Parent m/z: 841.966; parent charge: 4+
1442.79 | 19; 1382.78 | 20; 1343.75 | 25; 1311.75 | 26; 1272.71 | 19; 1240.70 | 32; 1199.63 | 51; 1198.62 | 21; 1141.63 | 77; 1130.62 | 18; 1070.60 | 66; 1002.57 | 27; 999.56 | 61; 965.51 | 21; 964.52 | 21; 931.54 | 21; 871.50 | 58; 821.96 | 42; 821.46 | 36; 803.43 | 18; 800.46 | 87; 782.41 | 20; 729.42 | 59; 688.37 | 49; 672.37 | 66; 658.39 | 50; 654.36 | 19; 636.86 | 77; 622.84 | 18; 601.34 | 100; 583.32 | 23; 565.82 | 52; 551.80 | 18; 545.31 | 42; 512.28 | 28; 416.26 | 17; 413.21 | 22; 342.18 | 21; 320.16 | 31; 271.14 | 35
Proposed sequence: VSLAGHPVVAAQAAAVQAAAAQAAVAAQAAALEQLR
Confidence: 0.99
PTMs: none | Elemental formula: C146H246N46O45 | Theoretical neutral mass: 3363.8375 Da | Share of listed intensity explained: 73% | Backbone bonds with an ion: 18 of 35 | Protein match: AT-rich interactive domain-containing protein 3A (ARID3A, Q99856) | Order not fixed by the main ion series: V1-A10, V16-A18, A19-Q22, Q34-R36
Ions assigned: 416.26 is y3, 545.31 is y4, 658.39 is y5, 729.42 is y6, 800.46 is y7, 871.50 is y8, 999.56 is y9, 1070.60 is y10, 1141.63 is y11, 1240.70 is y12, 1382.78 is y14, 931.54 is b10, 1002.57 is b11, 1130.62 is b12, 565.82 is b12^2+, 601.34 is b13^2+, 1272.71 is b14, 636.86 is b14^2+, 1343.75 is b15, 672.37 is b15^2+, 821.46 is b18^2+, 271.14 is int. AAQ, 342.18 is int. AAQA, 821.96 is b18^2+ iso1

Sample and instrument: Species: Homo sapiens. The sample: run type: fraction series; strain: Hep3B; material: cells; health: hepatocellular carcinoma; method: Q Exactive, data-dependent LC-MS/MS; fraction: fraction 21. Ion dissociation was performed by HCD.